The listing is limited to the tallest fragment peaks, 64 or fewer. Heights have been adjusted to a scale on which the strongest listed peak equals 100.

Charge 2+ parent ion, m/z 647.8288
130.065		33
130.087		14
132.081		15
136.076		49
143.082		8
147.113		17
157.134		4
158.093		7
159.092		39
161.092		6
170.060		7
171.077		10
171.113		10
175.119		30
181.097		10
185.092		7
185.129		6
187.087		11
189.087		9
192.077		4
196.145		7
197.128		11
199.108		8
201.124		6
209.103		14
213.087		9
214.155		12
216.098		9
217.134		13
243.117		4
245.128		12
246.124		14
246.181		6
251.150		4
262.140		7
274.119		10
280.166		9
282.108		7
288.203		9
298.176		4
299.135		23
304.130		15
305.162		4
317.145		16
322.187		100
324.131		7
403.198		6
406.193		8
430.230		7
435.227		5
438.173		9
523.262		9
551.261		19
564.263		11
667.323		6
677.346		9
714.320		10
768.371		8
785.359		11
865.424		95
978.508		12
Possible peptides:
* TSQLPTVMDFR | 0.99
PTMs: none | Cleavages seen: 7 of 10 | Organism: Equus caballus | Observed mass: 1293.643 Da | Stretches of unproven order: T1-S2, V7-D9
Peak assignments:
175.119: y1
322.187: y2
667.323: y5
768.371: y6
865.424: y7
978.508: y8
189.087: b2
317.145: b3
430.230: b4
158.093: y1-NH3
305.162: y2-NH3
171.077: b2-H2O
299.135: b3-H2O
161.092: a2
280.166: internal-PTV-H2O
298.176: internal-PTV

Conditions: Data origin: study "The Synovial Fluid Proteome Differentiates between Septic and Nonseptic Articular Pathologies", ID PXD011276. The sample was sourced from Equus caballus. Sample details: material: synovial fluid; health: osteochondrosis; extract: ProteoMiner low-abundance protein enrichment, on-bead tryptic digest. Protease for the digest: trypsin. Instrument of acquisition: Q Exactive.